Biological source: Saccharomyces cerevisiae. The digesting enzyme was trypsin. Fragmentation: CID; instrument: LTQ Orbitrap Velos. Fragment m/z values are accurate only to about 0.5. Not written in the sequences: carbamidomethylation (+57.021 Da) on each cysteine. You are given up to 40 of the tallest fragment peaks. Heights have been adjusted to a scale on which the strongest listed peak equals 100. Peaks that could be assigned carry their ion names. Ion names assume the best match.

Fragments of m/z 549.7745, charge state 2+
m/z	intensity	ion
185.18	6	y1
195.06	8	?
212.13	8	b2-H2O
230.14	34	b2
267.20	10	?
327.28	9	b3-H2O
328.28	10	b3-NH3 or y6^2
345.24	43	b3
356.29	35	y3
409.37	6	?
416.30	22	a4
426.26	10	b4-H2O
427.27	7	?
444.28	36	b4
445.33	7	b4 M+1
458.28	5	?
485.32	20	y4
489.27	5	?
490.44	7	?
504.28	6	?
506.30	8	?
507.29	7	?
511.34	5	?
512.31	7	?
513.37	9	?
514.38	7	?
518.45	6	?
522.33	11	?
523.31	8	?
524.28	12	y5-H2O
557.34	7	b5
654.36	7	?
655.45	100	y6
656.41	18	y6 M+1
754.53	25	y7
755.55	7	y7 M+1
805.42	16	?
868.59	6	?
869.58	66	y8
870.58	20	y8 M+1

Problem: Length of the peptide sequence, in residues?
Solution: It has 10 residues.

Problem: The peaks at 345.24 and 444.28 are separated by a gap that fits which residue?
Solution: The residue mass of valine (V) is 99.07, which matches the gap of 99.04.

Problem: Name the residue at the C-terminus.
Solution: Residue: arginine (R).

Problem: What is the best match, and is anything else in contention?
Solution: TQDVLGENGR(+10) (very strong, 99%)